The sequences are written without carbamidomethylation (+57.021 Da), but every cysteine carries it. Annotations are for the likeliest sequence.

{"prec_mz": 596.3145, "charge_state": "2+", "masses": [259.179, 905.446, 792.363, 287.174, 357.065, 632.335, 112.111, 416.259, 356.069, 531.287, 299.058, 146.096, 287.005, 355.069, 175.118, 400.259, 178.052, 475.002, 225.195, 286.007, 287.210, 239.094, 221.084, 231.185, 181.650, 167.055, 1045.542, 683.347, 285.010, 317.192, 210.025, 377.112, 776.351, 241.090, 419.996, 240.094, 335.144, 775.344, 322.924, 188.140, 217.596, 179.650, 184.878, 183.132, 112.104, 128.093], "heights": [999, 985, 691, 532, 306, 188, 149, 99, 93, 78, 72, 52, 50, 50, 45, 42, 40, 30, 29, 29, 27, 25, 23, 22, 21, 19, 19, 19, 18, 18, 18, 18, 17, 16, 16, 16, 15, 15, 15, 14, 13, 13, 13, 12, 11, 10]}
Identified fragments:
146.096 a1
175.118 y1
259.179 a2
287.174 b2
317.192 y3
377.112 int. CTD
400.259 b3
416.259 y4
531.287 y5
632.335 y6
775.344 y7-NH3
792.363 y7
905.446 y8
First choice: (+26)-FLICTDVAAR, 0.80

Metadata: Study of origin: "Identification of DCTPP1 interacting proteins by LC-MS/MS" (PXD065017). The sample analysed here came from Homo sapiens. Sample conditions: strain: HTR-8/SVneo; material: cell lysate; treatment: anti-HA immunoprecipitation; extract: anti-HA immunoprecipitate, in-gel tryptic digest. enzyme=trypsin. Spectrometer: Orbitrap Eclipse. Fragments with a clear isotope pattern were recalculated as singly charged ions.